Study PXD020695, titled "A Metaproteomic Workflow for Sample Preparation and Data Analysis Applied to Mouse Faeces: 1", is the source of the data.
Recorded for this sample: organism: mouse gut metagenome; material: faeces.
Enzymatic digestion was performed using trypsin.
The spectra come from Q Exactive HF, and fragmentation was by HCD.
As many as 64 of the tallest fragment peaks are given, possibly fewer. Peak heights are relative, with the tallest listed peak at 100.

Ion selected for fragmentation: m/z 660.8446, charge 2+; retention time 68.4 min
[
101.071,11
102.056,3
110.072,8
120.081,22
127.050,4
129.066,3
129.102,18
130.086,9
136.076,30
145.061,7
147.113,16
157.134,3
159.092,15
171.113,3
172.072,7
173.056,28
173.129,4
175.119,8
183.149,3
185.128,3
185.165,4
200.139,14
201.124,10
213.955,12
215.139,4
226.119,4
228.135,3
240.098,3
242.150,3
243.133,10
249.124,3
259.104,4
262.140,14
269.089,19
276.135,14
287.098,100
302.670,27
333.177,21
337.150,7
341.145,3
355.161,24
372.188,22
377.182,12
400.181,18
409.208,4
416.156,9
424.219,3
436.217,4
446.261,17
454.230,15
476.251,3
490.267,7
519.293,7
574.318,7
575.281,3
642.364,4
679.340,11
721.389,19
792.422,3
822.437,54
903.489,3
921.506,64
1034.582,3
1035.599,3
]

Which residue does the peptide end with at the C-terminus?
Lysine [K].

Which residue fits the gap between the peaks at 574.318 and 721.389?
Observed difference: 147.071. Matching residue: phenylalanine (F). Residue mass: 147.068.

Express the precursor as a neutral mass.
Taking the proton mass 1.00728 off the m/z and then multiplying by 2 gives 1319.675 Da.

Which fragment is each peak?
147.11 (y1 +K) | 262.14 (y2 +D) | 333.18 (y3 +A) | 446.26 (y4 +L) | 574.32 (y5 +Q) | 721.39 (y6 +F) | 822.44 (y7 +T) | 921.51 (y8 +V) | 1034.58 (y9 +I) | 173.06 (b2 +DG) | 287.10 (b3 +N) | 400.18 (b4 +I) | 129.10 (y1-H2O) | 130.09 (y1-NH3) | 903.49 (y8-H2O) | 269.09 (b3-H2O) | 145.06 (a2) | 259.10 (a3) | 372.19 (a4) | 157.13 (int LA-CO) | 172.07 (int GN) | 173.13 (int VT-CO) | 185.13 (int LA) | 200.14 (int NI-CO) | 201.12 (int VT) | 228.14 (int NI) | 242.15 (int QL) | 249.12 (int TF) | 276.14 (int FQ) | 377.18 (int TFQ) | 476.25 (int VTFQ) | 490.27 (int TFQL) | 101.07 (Imm-Q) | 120.08 (Imm-F)

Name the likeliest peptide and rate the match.
#1 DGNIVTFQLADK - near certain

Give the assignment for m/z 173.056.
You are looking at b2 at m/z 173.056, which corresponds to the first 2 residues (DG), charge 1+.

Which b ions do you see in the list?
b2, b3 and b4.

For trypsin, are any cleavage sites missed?
No missed cleavages.

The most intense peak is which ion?
The ion at m/z 287.098 is b3, corresponding to the first 3 residues (DGN), charge 1+.